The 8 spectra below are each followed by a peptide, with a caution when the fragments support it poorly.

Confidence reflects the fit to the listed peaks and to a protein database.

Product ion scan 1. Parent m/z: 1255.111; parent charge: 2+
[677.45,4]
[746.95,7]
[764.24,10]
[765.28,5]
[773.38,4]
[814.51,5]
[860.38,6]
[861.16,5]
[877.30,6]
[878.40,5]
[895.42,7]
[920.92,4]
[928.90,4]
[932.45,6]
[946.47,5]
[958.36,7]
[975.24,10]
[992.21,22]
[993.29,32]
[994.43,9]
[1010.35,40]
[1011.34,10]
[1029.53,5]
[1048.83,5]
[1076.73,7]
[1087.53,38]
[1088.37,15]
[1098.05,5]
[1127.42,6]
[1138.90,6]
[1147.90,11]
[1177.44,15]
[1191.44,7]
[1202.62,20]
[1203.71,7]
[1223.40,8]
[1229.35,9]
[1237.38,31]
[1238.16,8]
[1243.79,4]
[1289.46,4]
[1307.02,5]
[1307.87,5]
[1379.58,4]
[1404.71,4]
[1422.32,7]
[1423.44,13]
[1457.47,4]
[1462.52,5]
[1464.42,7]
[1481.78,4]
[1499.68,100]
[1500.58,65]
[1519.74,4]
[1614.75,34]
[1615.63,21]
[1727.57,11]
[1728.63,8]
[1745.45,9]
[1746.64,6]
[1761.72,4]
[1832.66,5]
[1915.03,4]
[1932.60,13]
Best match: TNM[Oxidation]NTGFLDPSLDPLLSSSSAPTK (0.90)
Interpreted peaks:
[677.45,4] <?>
[746.95,7] <?>
[764.24,10] <b(7)-H2O or y(8)>
[765.28,5] <?>
[773.38,4] <?>
[814.51,5] <?>
[860.38,6] <y(9)-NH3>
[861.16,5] <?>
[877.30,6] <?>
[878.40,5] <?>
[895.42,7] <b(8)>
[920.92,4] <?>
[928.90,4] <?>
[932.45,6] <?>
[946.47,5] <?>
[958.36,7] <?>
[975.24,10] <?>
[992.21,22] <b(9)-H2O>
[993.29,32] <b(9)-NH3>
[994.43,9] <b(9)-NH3 isotope>
[1010.35,40] <b(9)>
[1011.34,10] <b(9) isotope>
[1029.53,5] <?>
[1048.83,5] <?>
[1076.73,7] <?>
[1087.53,38] <y(11)>
[1088.37,15] <y(11) isotope>
[1098.05,5] <?>
[1127.42,6] <?>
[1138.90,6] <?>
[1147.90,11] <y(22)^2>
[1177.44,15] <b(11)-NH3>
[1191.44,7] <?>
[1202.62,20] <y(12)>
[1203.71,7] <y(12) isotope>
[1223.40,8] <?>
[1229.35,9] <?>
[1237.38,31] <?>
[1238.16,8] <?>
[1243.79,4] <?>
[1289.46,4] <b(12)-H2O>
[1307.02,5] <?>
[1307.87,5] <?>
[1379.58,4] <?>
[1404.71,4] <?>
[1422.32,7] <?>
[1423.44,13] <?>
[1457.47,4] <?>
[1462.52,5] <?>
[1464.42,7] <?>
[1481.78,4] <y(15)-H2O>
[1499.68,100] <y(15)>
[1500.58,65] <y(15) isotope>
[1519.74,4] <?>
[1614.75,34] <y(16)>
[1615.63,21] <?>
[1727.57,11] <?>
[1728.63,8] <?>
[1745.45,9] <?>
[1746.64,6] <?>
[1761.72,4] <?>
[1832.66,5] <b(17)>
[1915.03,4] <?>
[1932.60,13] <?>

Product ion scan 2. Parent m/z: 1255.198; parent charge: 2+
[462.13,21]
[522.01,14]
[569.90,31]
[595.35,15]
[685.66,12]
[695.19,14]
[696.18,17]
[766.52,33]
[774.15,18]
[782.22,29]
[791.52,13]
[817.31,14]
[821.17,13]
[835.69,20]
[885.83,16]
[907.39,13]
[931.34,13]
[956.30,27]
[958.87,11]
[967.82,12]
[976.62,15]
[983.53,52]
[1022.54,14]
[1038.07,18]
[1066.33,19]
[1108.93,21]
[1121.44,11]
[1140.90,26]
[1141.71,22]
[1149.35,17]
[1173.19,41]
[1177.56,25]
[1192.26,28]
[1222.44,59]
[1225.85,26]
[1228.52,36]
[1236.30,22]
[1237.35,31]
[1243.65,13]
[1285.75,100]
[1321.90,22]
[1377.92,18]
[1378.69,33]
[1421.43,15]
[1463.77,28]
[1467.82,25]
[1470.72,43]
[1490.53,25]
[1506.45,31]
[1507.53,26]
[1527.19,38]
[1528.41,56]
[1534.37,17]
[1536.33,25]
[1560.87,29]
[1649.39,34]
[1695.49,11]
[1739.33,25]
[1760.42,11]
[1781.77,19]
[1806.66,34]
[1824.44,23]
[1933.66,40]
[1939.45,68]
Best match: M[Oxidation]IILPLVVC[Carbamidomethyl]SLIGGAASLDPGALGR (0.60)
Interpreted peaks:
[462.13,21] <?>
[522.01,14] <?>
[569.90,31] <?>
[595.35,15] <?>
[685.66,12] <?>
[695.19,14] <?>
[696.18,17] <?>
[766.52,33] <?>
[774.15,18] <?>
[782.22,29] <?>
[791.52,13] <?>
[817.31,14] <?>
[821.17,13] <?>
[835.69,20] <?>
[885.83,16] <?>
[907.39,13] <?>
[931.34,13] <?>
[956.30,27] <y(10)>
[958.87,11] <?>
[967.82,12] <?>
[976.62,15] <?>
[983.53,52] <?>
[1022.54,14] <?>
[1038.07,18] <?>
[1066.33,19] <?>
[1108.93,21] <?>
[1121.44,11] <?>
[1140.90,26] <?>
[1141.71,22] <?>
[1149.35,17] <?>
[1173.19,41] <?>
[1177.56,25] <?>
[1192.26,28] <?>
[1222.44,59] <?>
[1225.85,26] <?>
[1228.52,36] <?>
[1236.30,22] <?>
[1237.35,31] <?>
[1243.65,13] <?>
[1285.75,100] <?>
[1321.90,22] <?>
[1377.92,18] <?>
[1378.69,33] <?>
[1421.43,15] <?>
[1463.77,28] <?>
[1467.82,25] <?>
[1470.72,43] <?>
[1490.53,25] <?>
[1506.45,31] <?>
[1507.53,26] <?>
[1527.19,38] <?>
[1528.41,56] <?>
[1534.37,17] <?>
[1536.33,25] <?>
[1560.87,29] <?>
[1649.39,34] <?>
[1695.49,11] <?>
[1739.33,25] <?>
[1760.42,11] <?>
[1781.77,19] <?>
[1806.66,34] <?>
[1824.44,23] <?>
[1933.66,40] <?>
[1939.45,68] <?>

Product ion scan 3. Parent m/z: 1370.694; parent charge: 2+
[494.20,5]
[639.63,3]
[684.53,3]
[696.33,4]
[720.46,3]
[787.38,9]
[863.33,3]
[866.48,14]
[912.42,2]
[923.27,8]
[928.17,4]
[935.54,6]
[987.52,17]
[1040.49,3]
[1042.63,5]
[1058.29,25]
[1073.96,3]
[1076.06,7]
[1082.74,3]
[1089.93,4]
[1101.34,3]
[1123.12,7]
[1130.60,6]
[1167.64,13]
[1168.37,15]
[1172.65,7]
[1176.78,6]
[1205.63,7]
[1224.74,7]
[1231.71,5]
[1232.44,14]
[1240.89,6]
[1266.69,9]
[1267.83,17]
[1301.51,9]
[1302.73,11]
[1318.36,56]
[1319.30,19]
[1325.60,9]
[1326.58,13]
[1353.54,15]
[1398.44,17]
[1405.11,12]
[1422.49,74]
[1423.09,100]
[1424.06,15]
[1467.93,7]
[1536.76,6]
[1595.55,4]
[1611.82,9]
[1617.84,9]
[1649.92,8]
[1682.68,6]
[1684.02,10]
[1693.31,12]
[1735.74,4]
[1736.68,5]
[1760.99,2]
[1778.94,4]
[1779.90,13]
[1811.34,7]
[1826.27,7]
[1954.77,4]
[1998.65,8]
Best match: YDQPGNSSLENLPPVAASIEQLLER (0.90)
Interpreted peaks:
[494.20,5] <?>
[639.63,3] <?>
[684.53,3] <?>
[696.33,4] <?>
[720.46,3] <?>
[787.38,9] <y(6)>
[863.33,3] <?>
[866.48,14] <?>
[912.42,2] <?>
[923.27,8] <?>
[928.17,4] <?>
[935.54,6] <?>
[987.52,17] <y(8)>
[1040.49,3] <y(9)-H2O>
[1042.63,5] <?>
[1058.29,25] <y(9)>
[1073.96,3] <?>
[1076.06,7] <?>
[1082.74,3] <?>
[1089.93,4] <?>
[1101.34,3] <?>
[1123.12,7] <?>
[1130.60,6] <?>
[1167.64,13] <y(22)^2>
[1168.37,15] <?>
[1172.65,7] <?>
[1176.78,6] <?>
[1205.63,7] <b(11)>
[1224.74,7] <?>
[1231.71,5] <y(23)^2>
[1232.44,14] <?>
[1240.89,6] <?>
[1266.69,9] <?>
[1267.83,17] <?>
[1301.51,9] <b(12)-NH3>
[1302.73,11] <?>
[1318.36,56] <b(12)>
[1319.30,19] <b(12) isotope>
[1325.60,9] <y(12)>
[1326.58,13] <?>
[1353.54,15] <?>
[1398.44,17] <b(13)-NH3>
[1405.11,12] <?>
[1422.49,74] <?>
[1423.09,100] <y(13)>
[1424.06,15] <y(13) isotope>
[1467.93,7] <?>
[1536.76,6] <?>
[1595.55,4] <?>
[1611.82,9] <b(15)>
[1617.84,9] <?>
[1649.92,8] <y(15)>
[1682.68,6] <b(16)>
[1684.02,10] <?>
[1693.31,12] <?>
[1735.74,4] <b(17)-H2O>
[1736.68,5] <b(17)-NH3>
[1760.99,2] <y(16)-H2O>
[1778.94,4] <y(16)>
[1779.90,13] <?>
[1811.34,7] <?>
[1826.27,7] <?>
[1954.77,4] <?>
[1998.65,8] <?>

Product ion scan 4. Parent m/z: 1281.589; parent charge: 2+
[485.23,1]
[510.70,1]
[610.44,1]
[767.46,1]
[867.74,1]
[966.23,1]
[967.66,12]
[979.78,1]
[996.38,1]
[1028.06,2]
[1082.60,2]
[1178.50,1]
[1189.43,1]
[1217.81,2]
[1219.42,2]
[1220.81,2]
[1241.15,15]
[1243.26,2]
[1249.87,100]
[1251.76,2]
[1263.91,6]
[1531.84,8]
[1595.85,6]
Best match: SQYEVM[Oxidation]AEQNRKDAEAWFTSR (0.90)
Interpreted peaks:
[485.23,1] <?>
[510.70,1] <?>
[610.44,1] <?>
[767.46,1] <y(6)>
[867.74,1] <?>
[966.23,1] <?>
[967.66,12] <y(8)>
[979.78,1] <?>
[996.38,1] <?>
[1028.06,2] <y(17)^2>
[1082.60,2] <?>
[1178.50,1] <?>
[1189.43,1] <?>
[1217.81,2] <?>
[1219.42,2] <?>
[1220.81,2] <?>
[1241.15,15] <?>
[1243.26,2] <?>
[1249.87,100] <?>
[1251.76,2] <?>
[1263.91,6] <?>
[1531.84,8] <?>
[1595.85,6] <b(13)>

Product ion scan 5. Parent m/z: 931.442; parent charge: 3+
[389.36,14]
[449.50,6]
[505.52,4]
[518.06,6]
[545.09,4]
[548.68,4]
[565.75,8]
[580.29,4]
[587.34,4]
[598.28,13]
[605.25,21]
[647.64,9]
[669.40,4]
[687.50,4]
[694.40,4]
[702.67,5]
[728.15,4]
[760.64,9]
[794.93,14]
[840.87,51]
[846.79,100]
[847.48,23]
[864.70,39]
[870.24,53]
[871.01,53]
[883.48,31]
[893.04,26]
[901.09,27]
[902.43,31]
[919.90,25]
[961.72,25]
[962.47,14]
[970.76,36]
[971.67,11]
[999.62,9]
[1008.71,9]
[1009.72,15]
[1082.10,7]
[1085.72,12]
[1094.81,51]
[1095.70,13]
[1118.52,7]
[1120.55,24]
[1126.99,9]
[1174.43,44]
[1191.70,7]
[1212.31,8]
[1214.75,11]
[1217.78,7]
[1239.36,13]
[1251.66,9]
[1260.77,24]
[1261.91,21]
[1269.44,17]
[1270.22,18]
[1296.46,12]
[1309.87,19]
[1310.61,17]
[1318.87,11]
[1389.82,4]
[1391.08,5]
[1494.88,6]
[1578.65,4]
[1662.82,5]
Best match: SPAPGLASGDRPPSVSSVHSEGDC[Carbamidomethyl]NRR (0.90)
Interpreted peaks:
[389.36,14] <y(6)^2>
[449.50,6] <?>
[505.52,4] <?>
[518.06,6] <?>
[545.09,4] <?>
[548.68,4] <?>
[565.75,8] <y(9)^2>
[580.29,4] <?>
[587.34,4] <y(4)-H2O>
[598.28,13] <?>
[605.25,21] <y(4)>
[647.64,9] <y(17)^3>
[669.40,4] <?>
[687.50,4] <?>
[694.40,4] <?>
[702.67,5] <?>
[728.15,4] <?>
[760.64,9] <?>
[794.93,14] <?>
[840.87,51] <?>
[846.79,100] <y(24)^3>
[847.48,23] <?>
[864.70,39] <?>
[870.24,53] <y(25)^3>
[871.01,53] <?>
[883.48,31] <y(16)-H2O^2>
[893.04,26] <?>
[901.09,27] <?>
[902.43,31] <y(26)^3>
[919.90,25] <?>
[961.72,25] <?>
[962.47,14] <?>
[970.76,36] <y(17)^2>
[971.67,11] <?>
[999.62,9] <b(21)-H2O^2>
[1008.71,9] <b(21)^2>
[1009.72,15] <b(11)>
[1082.10,7] <?>
[1085.72,12] <b(23)-H2O^2>
[1094.81,51] <b(23)^2>
[1095.70,13] <?>
[1118.52,7] <?>
[1120.55,24] <?>
[1126.99,9] <y(21)-NH3^2 or y(21)-H2O^2>
[1174.43,44] <b(24)^2>
[1191.70,7] <?>
[1212.31,8] <?>
[1214.75,11] <?>
[1217.78,7] <?>
[1239.36,13] <?>
[1251.66,9] <?>
[1260.77,24] <?>
[1261.91,21] <?>
[1269.44,17] <y(24)^2>
[1270.22,18] <?>
[1296.46,12] <?>
[1309.87,19] <b(26)^2>
[1310.61,17] <?>
[1318.87,11] <?>
[1389.82,4] <b(15)>
[1391.08,5] <?>
[1494.88,6] <?>
[1578.65,4] <?>
[1662.82,5] <b(18)>

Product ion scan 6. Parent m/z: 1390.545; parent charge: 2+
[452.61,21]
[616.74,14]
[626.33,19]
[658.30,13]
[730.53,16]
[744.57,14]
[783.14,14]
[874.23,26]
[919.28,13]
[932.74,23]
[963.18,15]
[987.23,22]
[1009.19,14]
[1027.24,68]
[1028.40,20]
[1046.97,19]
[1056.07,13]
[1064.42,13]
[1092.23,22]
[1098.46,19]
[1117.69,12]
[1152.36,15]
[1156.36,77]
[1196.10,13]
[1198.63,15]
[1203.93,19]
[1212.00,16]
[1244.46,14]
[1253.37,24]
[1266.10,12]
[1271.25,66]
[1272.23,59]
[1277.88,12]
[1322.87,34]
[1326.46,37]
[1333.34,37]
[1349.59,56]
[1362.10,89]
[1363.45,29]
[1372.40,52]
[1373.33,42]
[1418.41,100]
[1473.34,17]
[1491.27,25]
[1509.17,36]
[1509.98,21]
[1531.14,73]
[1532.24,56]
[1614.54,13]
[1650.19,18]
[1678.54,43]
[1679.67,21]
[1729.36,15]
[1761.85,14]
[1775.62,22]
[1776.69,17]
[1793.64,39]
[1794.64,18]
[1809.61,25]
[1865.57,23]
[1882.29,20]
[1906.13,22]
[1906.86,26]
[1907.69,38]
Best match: DQDEQEELDFLFDEEM[Oxidation]EQM[Oxidation]DGR (0.90)
Interpreted peaks:
[452.61,21] <?>
[616.74,14] <?>
[626.33,19] <?>
[658.30,13] <?>
[730.53,16] <?>
[744.57,14] <?>
[783.14,14] <?>
[874.23,26] <b(7)>
[919.28,13] <?>
[932.74,23] <?>
[963.18,15] <?>
[987.23,22] <b(8)>
[1009.19,14] <?>
[1027.24,68] <y(8)>
[1028.40,20] <y(8) isotope>
[1046.97,19] <?>
[1056.07,13] <?>
[1064.42,13] <?>
[1092.23,22] <?>
[1098.46,19] <?>
[1117.69,12] <?>
[1152.36,15] <?>
[1156.36,77] <y(9)>
[1196.10,13] <?>
[1198.63,15] <?>
[1203.93,19] <?>
[1212.00,16] <?>
[1244.46,14] <?>
[1253.37,24] <y(10)-H2O>
[1266.10,12] <?>
[1271.25,66] <y(10)>
[1272.23,59] <y(10) isotope>
[1277.88,12] <?>
[1322.87,34] <?>
[1326.46,37] <?>
[1333.34,37] <y(21)^2>
[1349.59,56] <?>
[1362.10,89] <?>
[1363.45,29] <?>
[1372.40,52] <?>
[1373.33,42] <?>
[1418.41,100] <y(11)>
[1473.34,17] <?>
[1491.27,25] <?>
[1509.17,36] <?>
[1509.98,21] <?>
[1531.14,73] <y(12)>
[1532.24,56] <y(12) isotope>
[1614.54,13] <?>
[1650.19,18] <?>
[1678.54,43] <y(13)>
[1679.67,21] <y(13) isotope>
[1729.36,15] <?>
[1761.85,14] <?>
[1775.62,22] <y(14)-H2O>
[1776.69,17] <y(14)-H2O isotope>
[1793.64,39] <y(14)>
[1794.64,18] <y(14) isotope>
[1809.61,25] <?>
[1865.57,23] <b(15)-NH3>
[1882.29,20] <?>
[1906.13,22] <?>
[1906.86,26] <y(15)>
[1907.69,38] <?>

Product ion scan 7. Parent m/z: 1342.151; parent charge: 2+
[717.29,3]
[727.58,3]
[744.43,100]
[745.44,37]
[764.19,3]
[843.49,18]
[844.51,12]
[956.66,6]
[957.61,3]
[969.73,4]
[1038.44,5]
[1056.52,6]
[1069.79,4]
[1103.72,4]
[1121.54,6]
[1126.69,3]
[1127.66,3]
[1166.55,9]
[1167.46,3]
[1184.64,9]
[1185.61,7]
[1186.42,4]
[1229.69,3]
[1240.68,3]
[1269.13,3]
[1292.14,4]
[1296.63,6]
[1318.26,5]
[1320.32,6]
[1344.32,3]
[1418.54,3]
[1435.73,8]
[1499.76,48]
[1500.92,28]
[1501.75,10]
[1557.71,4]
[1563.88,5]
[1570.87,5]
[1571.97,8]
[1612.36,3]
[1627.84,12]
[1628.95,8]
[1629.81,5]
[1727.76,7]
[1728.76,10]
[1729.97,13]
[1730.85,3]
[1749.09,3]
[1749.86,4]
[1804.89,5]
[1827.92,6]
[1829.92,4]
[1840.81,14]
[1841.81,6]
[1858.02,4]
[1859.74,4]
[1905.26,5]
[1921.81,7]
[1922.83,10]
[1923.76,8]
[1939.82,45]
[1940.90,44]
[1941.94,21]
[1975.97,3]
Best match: SSSYVQGM[Oxidation]VTGAPM[Oxidation]EGLLVPEETLR (0.90)
Interpreted peaks:
[717.29,3] <?>
[727.58,3] <?>
[744.43,100] <y(6)>
[745.44,37] <y(6) isotope>
[764.19,3] <?>
[843.49,18] <y(7)>
[844.51,12] <y(7) isotope>
[956.66,6] <y(8)>
[957.61,3] <y(8) isotope>
[969.73,4] <?>
[1038.44,5] <b(10)-H2O>
[1056.52,6] <b(10)>
[1069.79,4] <?>
[1103.72,4] <?>
[1121.54,6] <?>
[1126.69,3] <y(10)>
[1127.66,3] <?>
[1166.55,9] <b(12)-H2O>
[1167.46,3] <?>
[1184.64,9] <b(12)>
[1185.61,7] <b(12) isotope>
[1186.42,4] <?>
[1229.69,3] <?>
[1240.68,3] <?>
[1269.13,3] <?>
[1292.14,4] <?>
[1296.63,6] <?>
[1318.26,5] <?>
[1320.32,6] <?>
[1344.32,3] <?>
[1418.54,3] <?>
[1435.73,8] <?>
[1499.76,48] <y(13)>
[1500.92,28] <y(13) isotope>
[1501.75,10] <?>
[1557.71,4] <b(15)>
[1563.88,5] <?>
[1570.87,5] <y(14)>
[1571.97,8] <?>
[1612.36,3] <?>
[1627.84,12] <y(15)>
[1628.95,8] <y(15) isotope>
[1629.81,5] <?>
[1727.76,7] <b(17)>
[1728.76,10] <y(16)>
[1729.97,13] <?>
[1730.85,3] <?>
[1749.09,3] <?>
[1749.86,4] <?>
[1804.89,5] <?>
[1827.92,6] <y(17)>
[1829.92,4] <?>
[1840.81,14] <b(18)>
[1841.81,6] <b(18) isotope>
[1858.02,4] <?>
[1859.74,4] <?>
[1905.26,5] <?>
[1921.81,7] <b(19)-H2O>
[1922.83,10] <b(19)-NH3>
[1923.76,8] <b(19)-NH3 isotope>
[1939.82,45] <b(19)>
[1940.90,44] <b(19) isotope>
[1941.94,21] <?>
[1975.97,3] <?>

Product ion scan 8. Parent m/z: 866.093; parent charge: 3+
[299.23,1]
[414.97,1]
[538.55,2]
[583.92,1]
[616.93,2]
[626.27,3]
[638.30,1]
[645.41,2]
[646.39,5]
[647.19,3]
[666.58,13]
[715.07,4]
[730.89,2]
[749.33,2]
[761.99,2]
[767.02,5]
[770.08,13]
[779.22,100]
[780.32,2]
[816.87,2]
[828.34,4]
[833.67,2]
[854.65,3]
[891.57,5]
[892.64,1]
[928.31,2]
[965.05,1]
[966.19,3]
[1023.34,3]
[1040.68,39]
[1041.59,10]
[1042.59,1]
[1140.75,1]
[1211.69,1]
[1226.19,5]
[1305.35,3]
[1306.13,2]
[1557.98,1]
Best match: NLAPHHASPDPPAPPASASDPHREK (0.90)
Interpreted peaks:
[299.23,1] <?>
[414.97,1] <?>
[538.55,2] <?>
[583.92,1] <?>
[616.93,2] <?>
[626.27,3] <?>
[638.30,1] <?>
[645.41,2] <?>
[646.39,5] <y(12)^2>
[647.19,3] <?>
[666.58,13] <y(5)>
[715.07,4] <?>
[730.89,2] <?>
[749.33,2] <?>
[761.99,2] <?>
[767.02,5] <y(22)^3>
[770.08,13] <y(15)-H2O^2>
[779.22,100] <y(15)^2>
[780.32,2] <?>
[816.87,2] <?>
[828.34,4] <?>
[833.67,2] <?>
[854.65,3] <?>
[891.57,5] <?>
[892.64,1] <?>
[928.31,2] <?>
[965.05,1] <?>
[966.19,3] <b(20)^2>
[1023.34,3] <?>
[1040.68,39] <b(10)>
[1041.59,10] <b(10) isotope>
[1042.59,1] <?>
[1140.75,1] <?>
[1211.69,1] <?>
[1226.19,5] <?>
[1305.35,3] <?>
[1306.13,2] <?>
[1557.98,1] <?>

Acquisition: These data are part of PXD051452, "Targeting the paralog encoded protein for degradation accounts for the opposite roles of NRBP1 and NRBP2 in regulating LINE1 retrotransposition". The sample is from Homo sapiens. The digestion used trypsin. Low-resolution MS/MS; allow 0.5 m/z on fragment masses.